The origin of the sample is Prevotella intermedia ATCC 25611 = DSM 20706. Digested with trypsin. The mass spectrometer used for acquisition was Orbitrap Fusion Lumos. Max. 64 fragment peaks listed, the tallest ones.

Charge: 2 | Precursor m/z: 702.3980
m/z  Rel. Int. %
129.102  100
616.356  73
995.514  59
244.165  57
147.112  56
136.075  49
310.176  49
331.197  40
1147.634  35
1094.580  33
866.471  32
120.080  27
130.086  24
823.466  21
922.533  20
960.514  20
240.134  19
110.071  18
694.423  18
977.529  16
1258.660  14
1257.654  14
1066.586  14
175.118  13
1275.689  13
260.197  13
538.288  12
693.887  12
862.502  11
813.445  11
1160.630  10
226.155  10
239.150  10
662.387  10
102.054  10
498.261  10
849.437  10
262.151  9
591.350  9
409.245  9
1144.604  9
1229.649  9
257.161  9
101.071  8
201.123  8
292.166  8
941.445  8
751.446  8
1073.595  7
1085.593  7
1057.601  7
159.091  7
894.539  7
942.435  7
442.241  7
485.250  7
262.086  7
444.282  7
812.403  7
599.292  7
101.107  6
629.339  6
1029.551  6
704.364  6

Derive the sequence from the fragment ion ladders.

Since the precursor at m/z 702.3980 has charge 2+, its neutral mass is 1402.781 Da.

y fragments, read from the C-terminus, starting with one water and one proton (19.018):
y1 147.112: +128.094 = K
y2 244.165: +97.053 = P
y3 331.197: +87.032 = S
y4 444.282: +113.085 = L/I
y5 591.350: +147.068 = F
y6 662.387: +71.037 = A
y8 862.502: +200.115 = a gap that may be L/I + S, or T + V (this step gives no order)
y9 977.529: +115.027 = D
y11 1147.634: +170.105 = a gap that may be A + V, or G + L/I (this step gives no order)
y12 1275.689: +128.055 = Q
MH+ - last y ion: 128.10 = K

b series, read from the N-terminus, starting from a proton (1.007):
b2 257.161: +256.154 = a gap that may be K + Q (this step gives no order)
b? 813.445: +556.284 = a gap (residues unknown)
b? 960.514: +147.069 = F
b? 1073.595: +113.081 = L/I
b? 1160.630: +87.035 = S
Subtracting water and the last b ion from MH+: 225.15 = a gap that may be K + P (this step gives no order)

Result: KQ[gap 170.105]D[gap 200.115]AFLSPK, incomplete where a mass is shown. Any L could be I.

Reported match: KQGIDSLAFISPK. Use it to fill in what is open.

GI weighs 170.106, for the gap of 170.105.
SL weighs 200.116, for the gap of 200.115.
Calculated mass 1402.782 Da; observed 1402.781 Da.

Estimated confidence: confident
Fragment matches:
imm. Q: 101.071
a1: 101.107
imm. F: 120.080
y1-H2O: 129.102
y1-NH3: 130.086
y1: 147.112
y2-H2O: 226.155
b2-H2O: 239.150
b2-NH3: 240.134
y2: 244.165
b2: 257.161
y3: 331.197
y4: 444.282
y5: 591.350
b12²⁺: 629.339
y6: 662.387
precursor-NH3²⁺: 693.887
b8: 813.445
y8: 862.502
b9: 960.514
y9: 977.529
b10: 1073.595
y11: 1147.634
b11: 1160.630
y12-NH3: 1258.660
y12: 1275.689